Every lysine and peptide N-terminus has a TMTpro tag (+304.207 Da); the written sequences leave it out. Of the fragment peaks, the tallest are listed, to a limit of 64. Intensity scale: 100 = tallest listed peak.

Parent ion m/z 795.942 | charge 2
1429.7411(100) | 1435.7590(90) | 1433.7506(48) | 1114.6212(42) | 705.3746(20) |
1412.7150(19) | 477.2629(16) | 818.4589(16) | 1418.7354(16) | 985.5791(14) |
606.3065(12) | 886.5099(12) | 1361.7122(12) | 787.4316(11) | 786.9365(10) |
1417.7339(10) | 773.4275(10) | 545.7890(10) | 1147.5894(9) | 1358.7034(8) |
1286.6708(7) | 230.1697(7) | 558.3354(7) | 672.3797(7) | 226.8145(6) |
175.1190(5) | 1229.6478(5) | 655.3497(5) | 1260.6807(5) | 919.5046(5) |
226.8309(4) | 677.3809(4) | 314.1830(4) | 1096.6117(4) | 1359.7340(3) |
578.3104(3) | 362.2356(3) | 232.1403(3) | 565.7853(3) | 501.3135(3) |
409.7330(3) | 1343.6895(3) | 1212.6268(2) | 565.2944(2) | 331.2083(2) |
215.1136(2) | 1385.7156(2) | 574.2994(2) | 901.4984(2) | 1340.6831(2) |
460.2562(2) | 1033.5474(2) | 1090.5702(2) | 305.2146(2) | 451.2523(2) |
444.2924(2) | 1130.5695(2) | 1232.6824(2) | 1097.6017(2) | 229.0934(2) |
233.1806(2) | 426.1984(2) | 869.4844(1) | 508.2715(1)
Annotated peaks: 175.1190 y1 +R, 232.1403 y2 +G, 331.2083 y3 +V, 444.2924 y4 +L, 501.3135 y5 +G, 558.3354 y6 +G, 672.3797 y7 +N, 773.4275 y8 +T, 886.5099 y9 +L, 985.5791 y10 +V, 1114.6212 y11 +E, 1229.6478 y12 +D, 362.2356 b1 +G, 477.2629 b2 +D, 606.3065 b3 +E, 705.3746 b4 +V, 818.4589 b5 +L, 919.5046 b6 +T, 1033.5474 b7 +N, 1090.5702 b8 +G, 1147.5894 b9 +G, 1260.6807 b10 +L, 1359.7340 b11 +V, 215.1136 y2-NH3, 314.1830 y3-NH3, 655.3497 y7-NH3, 869.4844 y9-NH3, 1096.6117 y11-H2O, 1097.6017 y11-NH3, 1212.6268 y12-NH3, 901.4984 b6-H2O, 1130.5695 b9-NH3, 578.3104 a3, 677.3809 a4, 1232.6824 a10, 786.9365 precursor-H2O++, 787.4316 precursor-NH3++, 229.0934 int(NGG), 305.2146 whole tag
Assignment: GDEVLTNGGLVGR (prob. 0.99)
Mods: only the fixed ones
Molecular formula: C61[13C]7H116N18[15N]2O23
Calculated mass: 1589.8698 Da
Intensity explained: 42%
Cleavages seen: 12 of 12
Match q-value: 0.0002
Order not fixed by the main ion series: none

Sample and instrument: Proteins were proteolysed with trypsin. The instrument was Orbitrap Fusion Lumos.